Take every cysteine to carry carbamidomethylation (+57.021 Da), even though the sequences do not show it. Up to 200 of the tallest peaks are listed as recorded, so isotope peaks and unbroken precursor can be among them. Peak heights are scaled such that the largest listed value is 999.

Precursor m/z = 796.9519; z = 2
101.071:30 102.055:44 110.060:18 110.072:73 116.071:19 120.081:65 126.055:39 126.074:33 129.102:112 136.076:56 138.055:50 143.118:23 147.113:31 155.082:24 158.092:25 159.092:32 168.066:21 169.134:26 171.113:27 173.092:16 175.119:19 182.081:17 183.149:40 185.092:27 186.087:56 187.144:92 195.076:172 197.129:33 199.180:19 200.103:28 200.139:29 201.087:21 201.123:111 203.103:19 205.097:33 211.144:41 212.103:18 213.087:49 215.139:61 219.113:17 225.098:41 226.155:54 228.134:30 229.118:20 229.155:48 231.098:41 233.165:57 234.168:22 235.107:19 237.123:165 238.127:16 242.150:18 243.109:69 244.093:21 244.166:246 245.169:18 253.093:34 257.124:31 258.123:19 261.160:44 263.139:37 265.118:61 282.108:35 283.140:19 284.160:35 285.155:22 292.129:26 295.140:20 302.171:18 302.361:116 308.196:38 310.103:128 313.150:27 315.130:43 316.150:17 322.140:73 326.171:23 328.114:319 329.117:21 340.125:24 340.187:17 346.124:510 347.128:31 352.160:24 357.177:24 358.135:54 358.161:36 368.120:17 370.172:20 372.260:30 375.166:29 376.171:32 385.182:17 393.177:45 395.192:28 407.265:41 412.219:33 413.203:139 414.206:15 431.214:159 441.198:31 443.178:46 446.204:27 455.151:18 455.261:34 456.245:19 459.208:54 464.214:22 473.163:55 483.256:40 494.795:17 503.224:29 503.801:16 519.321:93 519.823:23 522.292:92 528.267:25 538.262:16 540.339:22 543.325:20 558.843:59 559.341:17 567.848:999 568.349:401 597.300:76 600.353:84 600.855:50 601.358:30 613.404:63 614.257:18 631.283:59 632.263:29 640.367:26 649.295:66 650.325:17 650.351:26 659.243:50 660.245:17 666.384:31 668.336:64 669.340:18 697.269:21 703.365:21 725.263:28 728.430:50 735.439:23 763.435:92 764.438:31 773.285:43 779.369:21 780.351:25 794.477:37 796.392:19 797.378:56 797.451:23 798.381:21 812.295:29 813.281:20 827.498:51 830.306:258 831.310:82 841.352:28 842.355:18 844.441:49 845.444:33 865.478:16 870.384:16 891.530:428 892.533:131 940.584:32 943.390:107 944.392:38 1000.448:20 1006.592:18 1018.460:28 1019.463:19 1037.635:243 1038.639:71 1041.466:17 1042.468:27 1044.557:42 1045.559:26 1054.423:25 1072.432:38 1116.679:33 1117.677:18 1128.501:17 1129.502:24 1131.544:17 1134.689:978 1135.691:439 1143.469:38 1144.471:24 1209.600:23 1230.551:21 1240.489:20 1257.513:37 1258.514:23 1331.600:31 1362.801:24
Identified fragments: 147.113: y1 +K; 244.166: y2 +P; 372.260: y3 +K; 613.404: y5 +QL; 728.430: y6 +D; 827.498: y7 +V; 940.584: y8 +L; 1037.635: y9 +P; 519.321: y9(2+); 1134.689: y10 +P; 567.848: y10(2+); 1362.801: y12 +DI; 231.098: b2 +ET; 346.124: b3 +D; 459.208: b4 +I; 129.102: y1-H2O; 226.155: y2-H2O; 1116.679: y10-H2O; 558.843: y10-H2O(2+); 213.087: b2-H2O; 328.114: b3-H2O; 441.198: b4-H2O; 102.055: a1; 203.103: a2; 431.214: a4; 183.149: internal IP-CO; 201.123: internal DI-CO; 211.144: internal IP; 229.118: internal DI; 242.150: internal QL; 244.093: internal DQ; 308.196: internal IPP; 326.171: internal DIP; 357.177: internal DQL; 407.265: internal PPLV; 456.245: internal LVDQ; 522.292: internal PPLVD; 650.351: internal PPLVDQ; 666.384: internal PLVDQL; 101.071: imm. Q; 245.169: y2 13C; 329.117: b3-H2O 13C; 347.128: b3 13C; 519.823: y9(2+) 13C; 559.341: y10-H2O(2+) 13C; 568.349: y10(2+) 13C; 1038.639: y9 13C; 1117.677: y10-H2O 13C; 1135.691: y10 13C
Suggested sequence: ETDIPPLVDQLKPK
Estimated probability: 0.99
Calculated mass: 1591.8821 Da
Precursor error: +4.5 ppm
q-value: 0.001
Observed mass: 1591.889 Da
Order not shown by the fragments: E1-T2, Q10-L11

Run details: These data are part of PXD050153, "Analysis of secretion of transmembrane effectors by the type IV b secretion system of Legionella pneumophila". Derived from Legionella pneumophila. The peptides result from digestion with trypsin. Fragmentation: HCD; instrument: Q Exactive.